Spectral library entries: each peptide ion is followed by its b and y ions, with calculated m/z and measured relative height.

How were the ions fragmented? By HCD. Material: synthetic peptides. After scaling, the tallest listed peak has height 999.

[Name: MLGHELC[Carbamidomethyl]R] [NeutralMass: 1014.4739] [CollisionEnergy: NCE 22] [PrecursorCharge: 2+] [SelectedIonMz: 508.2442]
175.119, 55 <y1>; 245.132, 219 <b2>; 302.153, 52 <b3>; 335.150, 57 <y2>;
357.671, 290 <y5^2>; 386.182, 999 <y6^2>; 439.212, 127 <b4>; 442.724, 371 <y7^2>;
448.234, 159 <y3>; 568.255, 106 <b5>; 577.276, 315 <y4>; 681.339, 40 <b6>;
714.335, 101 <y5>; 771.357, 781 <y6>; 841.370, 45 <b7>; 884.441, 118 <y7>
$$$$

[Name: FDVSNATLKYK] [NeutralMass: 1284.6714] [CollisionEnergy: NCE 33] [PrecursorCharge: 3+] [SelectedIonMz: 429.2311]
147.113, 618 <y1>; 263.103, 999 <b2>; 310.176, 755 <y2>; 326.705, 86 <y5^2>;
362.171, 98 <b3>; 362.224, 99 <y6^2>; 419.245, 178 <y7^2>; 438.271, 527 <y3>;
462.761, 841 <y8^2>; 512.295, 429 <y9^2>; 551.355, 456 <y4>; 563.246, 56 <b5>;
569.809, 310 <y10^2>; 652.403, 809 <y5>; 723.440, 539 <y6>; 837.483, 327 <y7>;
924.515, 719 <y8>
$$$$

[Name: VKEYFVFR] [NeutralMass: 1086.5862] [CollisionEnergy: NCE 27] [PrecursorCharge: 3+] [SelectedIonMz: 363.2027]
175.119, 196 <y1>; 211.132, 20 <y3^2>; 228.171, 33 <b2>; 284.666, 22 <y4^2>;
322.187, 999 <y2>; 357.213, 36 <b3>; 421.256, 764 <y3>; 494.766, 81 <y7^2>;
520.277, 53 <b4>; 568.324, 87 <y4>; 667.345, 99 <b5>; 731.388, 67 <y5>;
860.430, 62 <y6>
$$$$